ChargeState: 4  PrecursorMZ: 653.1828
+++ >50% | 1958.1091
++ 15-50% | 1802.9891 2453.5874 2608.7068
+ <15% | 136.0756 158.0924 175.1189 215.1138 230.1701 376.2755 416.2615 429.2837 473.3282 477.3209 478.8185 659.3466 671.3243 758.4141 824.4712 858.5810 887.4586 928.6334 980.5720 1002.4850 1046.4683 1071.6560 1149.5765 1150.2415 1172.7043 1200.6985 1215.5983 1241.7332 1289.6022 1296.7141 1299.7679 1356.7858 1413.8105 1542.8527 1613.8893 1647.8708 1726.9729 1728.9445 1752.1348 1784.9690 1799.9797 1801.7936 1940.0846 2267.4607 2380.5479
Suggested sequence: [TMT6plex]-LSAK[TMT6plex]PPAK[TMT6plex]VEAK[TMT6plex]PK[TMT6plex] - 90%
PTMs: a TMT 6/10/11-plex tag on the N-terminus, a TMT 6/10/11-plex tag on K4, a TMT 6/10/11-plex tag on K8, a TMT 6/10/11-plex tag on K12 and a TMT 6/10/11-plex tag on K14 | Molecular formula: C107[13C]20H218N23[15N]5O28 | Precursor mass error: +0.1 ppm | Share of listed intensity explained: 6% | Cleavages seen: 4 of 13 | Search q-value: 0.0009 | From protein: Non-histone chromosomal protein HMG-14 (HMGN1, P05114) | Location: 24-37 | Observed mass: 2608.702 Da
Peak annotations:
  230.1701 intact tag
  1752.1348 y10
  858.5810 b4
  473.3282 y2
  2267.4607 y13
  376.2755 y1

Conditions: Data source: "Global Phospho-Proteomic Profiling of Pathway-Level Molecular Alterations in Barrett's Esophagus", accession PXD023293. The sample was sourced from Homo sapiens. Experimental condition: material: esophageal biopsy; multiplexed: Barrett's esophagus, paired adjacent normal and non-Barrett's control biopsies. Protein cleavage by trypsin. The spectra were recorded on Q Exactive HF-X. Note that fragments of known charge are reported as if singly charged.